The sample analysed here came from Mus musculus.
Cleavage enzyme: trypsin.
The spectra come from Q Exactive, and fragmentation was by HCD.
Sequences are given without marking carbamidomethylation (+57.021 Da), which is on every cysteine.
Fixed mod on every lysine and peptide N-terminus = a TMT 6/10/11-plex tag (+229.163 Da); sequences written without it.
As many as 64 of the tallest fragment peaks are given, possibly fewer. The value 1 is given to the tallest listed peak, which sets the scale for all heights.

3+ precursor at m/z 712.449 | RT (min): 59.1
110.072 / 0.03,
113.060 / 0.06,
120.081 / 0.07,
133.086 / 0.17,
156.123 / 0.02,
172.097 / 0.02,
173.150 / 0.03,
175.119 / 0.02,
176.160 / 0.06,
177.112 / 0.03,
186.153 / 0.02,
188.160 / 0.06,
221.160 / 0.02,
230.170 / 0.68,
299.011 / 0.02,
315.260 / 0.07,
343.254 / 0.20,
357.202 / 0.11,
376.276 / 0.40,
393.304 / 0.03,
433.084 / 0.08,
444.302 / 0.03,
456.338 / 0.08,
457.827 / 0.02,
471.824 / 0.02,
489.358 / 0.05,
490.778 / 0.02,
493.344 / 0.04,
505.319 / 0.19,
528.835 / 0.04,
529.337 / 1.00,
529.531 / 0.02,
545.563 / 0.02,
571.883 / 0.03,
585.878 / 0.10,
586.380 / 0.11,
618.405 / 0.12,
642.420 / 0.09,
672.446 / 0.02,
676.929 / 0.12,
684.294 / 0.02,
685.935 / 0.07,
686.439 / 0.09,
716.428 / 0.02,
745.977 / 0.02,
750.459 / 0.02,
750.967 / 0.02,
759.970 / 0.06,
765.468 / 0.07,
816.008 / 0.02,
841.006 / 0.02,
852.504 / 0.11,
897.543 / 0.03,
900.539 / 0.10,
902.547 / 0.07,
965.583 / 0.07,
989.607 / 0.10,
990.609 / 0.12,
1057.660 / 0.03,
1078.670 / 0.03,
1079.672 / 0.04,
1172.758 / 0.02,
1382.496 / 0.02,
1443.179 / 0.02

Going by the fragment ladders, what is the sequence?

Converting the precursor at m/z 712.449 (3+) to neutral mass gives 2134.325 Da.

From a start of water plus a proton (19.018), the y ions read from the C-terminal end:
y1 376.276: +357.258 = K(+229.16)
y2 505.319: +129.043 = E
y3 618.405: +113.086 = L/I
y4 765.468: +147.063 = F
y5 852.504: +87.036 = S
y6 965.583: +113.079 = L/I
y7 1078.670: +113.087 = L/I
What remains between the final y ion and the whole peptide (MH+)? 1056.66 = a gap of unknown composition

b series | from N-terminus | start H+ (1.007):
b1 343.254: +342.247 = L/I with the terminal +229.16
b2 456.338: +113.084 = L/I
b ion 1057.660: +601.322 = a gap of unknown composition

Partial sequence: LL[601.322]LLSFLEK. Read L as L or I.

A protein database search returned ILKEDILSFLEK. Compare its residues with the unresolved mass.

601.322 = K(+229.16)ED (calculated 601.327)
Peptide mass: 2134.322 Da (calculated).

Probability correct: 99%
Ion assignments: immonium F (120.081), tag ion (230.170), a1 (315.260), b1 (343.254), y1 (376.276), b2 (456.338), b4^2+ (471.824), y2 (505.319), b5^2+ (529.337), b6^2+ (585.878), b6^2+ isotope (586.380), y3 (618.405), b7^2+ (642.420), b8-H2O^2+ (676.929), b8^2+ (685.935), b8^2+ isotope (686.439), b9-H2O^2+ (750.459), b9-H2O^2+ isotope (750.967), y4 (765.468), b10^2+ (816.008), y5 (852.504), y6 (965.583), b5 (1057.660), y7 (1078.670)